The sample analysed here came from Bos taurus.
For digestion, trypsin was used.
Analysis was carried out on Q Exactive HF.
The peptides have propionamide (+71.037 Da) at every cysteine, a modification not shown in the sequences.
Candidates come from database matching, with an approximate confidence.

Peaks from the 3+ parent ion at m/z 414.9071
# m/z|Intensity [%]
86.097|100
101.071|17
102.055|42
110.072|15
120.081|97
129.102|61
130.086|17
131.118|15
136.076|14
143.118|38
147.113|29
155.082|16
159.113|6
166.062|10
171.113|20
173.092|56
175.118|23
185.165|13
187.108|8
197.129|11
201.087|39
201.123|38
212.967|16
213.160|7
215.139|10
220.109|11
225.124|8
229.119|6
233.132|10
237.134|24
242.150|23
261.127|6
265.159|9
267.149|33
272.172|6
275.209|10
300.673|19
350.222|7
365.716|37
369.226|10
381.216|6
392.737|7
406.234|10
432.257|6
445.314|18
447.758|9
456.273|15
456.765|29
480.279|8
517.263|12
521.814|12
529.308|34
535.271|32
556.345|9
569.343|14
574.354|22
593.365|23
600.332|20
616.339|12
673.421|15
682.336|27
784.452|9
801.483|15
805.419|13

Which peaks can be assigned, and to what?
y1 147.113, y2 275.209, y4 445.314, y5 574.354, y6 673.421, y7 801.483, y9²⁺ 521.814, b2 201.087, y1-H2O 129.102, y1-NH3 130.086, y5-H2O 556.345, y7-NH3 784.452, y7-NH3²⁺ 392.737, y8-H2O²⁺ 456.273, y8-NH3²⁺ 456.765, a2 173.092, imm. L/I 86.097, imm. Q 101.071, imm. E 102.055

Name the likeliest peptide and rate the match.
AELQQVEGLKK (very strong)

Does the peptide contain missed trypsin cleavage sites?
1, located after K10.

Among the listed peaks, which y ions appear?
y1, y2, y4, y5, y6, y7 and y9.

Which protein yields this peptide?
RUN and FYVE domain-containing protein 1 (RUFY1, A0AAA9T405), residues 559 to 569.